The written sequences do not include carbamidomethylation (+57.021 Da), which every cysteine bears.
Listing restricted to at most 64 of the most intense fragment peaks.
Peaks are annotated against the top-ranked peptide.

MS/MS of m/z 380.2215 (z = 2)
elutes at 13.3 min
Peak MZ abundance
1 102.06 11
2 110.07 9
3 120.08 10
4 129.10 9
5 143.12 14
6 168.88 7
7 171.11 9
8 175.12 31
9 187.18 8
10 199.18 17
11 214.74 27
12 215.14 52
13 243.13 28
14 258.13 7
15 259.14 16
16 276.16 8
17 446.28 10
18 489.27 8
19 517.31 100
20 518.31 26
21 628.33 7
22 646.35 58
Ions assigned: imm E at 102.06 | int AV-CO at 143.12 | int AV at 171.11 | y1 at 175.12 | a2 at 215.14 | b2 at 243.13 | y2-NH3 at 259.14 | y2 at 276.16 | y4 at 446.28 | y5 at 517.31 | y6-H2O at 628.33 | y6 at 646.35
Candidate: IEAAVTR
Conf.: high
Modified residues: none
Elemental formula: C32H58N10O11
Matched intensity: 73%
Source protein: Vitamin B12-dependent ribonucleoside-diphosphate reductase (nrdZ, P9WH77)
Measured neutral mass: 758.428 Da

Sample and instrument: The sample was sourced from Mycobacterium tuberculosis. Sample conditions: material: cells; medium: Middlebrook 7H9 with OADC; extract: whole-cell lysate, in-gel trypsin digest. Proteins were digested with trypsin. Measured on Q Exactive.